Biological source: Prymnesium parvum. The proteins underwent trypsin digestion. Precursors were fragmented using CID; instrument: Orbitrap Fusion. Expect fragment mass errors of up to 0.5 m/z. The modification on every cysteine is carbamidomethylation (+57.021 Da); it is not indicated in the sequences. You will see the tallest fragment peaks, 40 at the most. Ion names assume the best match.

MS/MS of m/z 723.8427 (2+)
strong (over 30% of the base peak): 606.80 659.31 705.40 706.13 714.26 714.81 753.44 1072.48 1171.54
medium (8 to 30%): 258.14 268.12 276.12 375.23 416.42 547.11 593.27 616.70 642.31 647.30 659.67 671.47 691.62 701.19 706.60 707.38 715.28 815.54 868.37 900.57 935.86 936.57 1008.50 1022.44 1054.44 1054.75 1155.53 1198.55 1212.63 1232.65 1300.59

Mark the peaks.
- y2, 276.12
- y3, 375.23
- y6, 753.44
- y7, 868.37
- y10, 1155.53
- y11, 1212.63
- y11(2+), 606.80
- b8(2+), 416.42
- b10, 1072.48
- b11, 1171.54
- b12, 1300.59
- y2-H2O, 258.14
- y9 or b10-H2O, 1054.44
- prec-H2O(2+), 714.81

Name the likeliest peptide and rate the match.
YAGTGEDHQLVEK (99%)

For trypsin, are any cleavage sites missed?
No missed cleavages.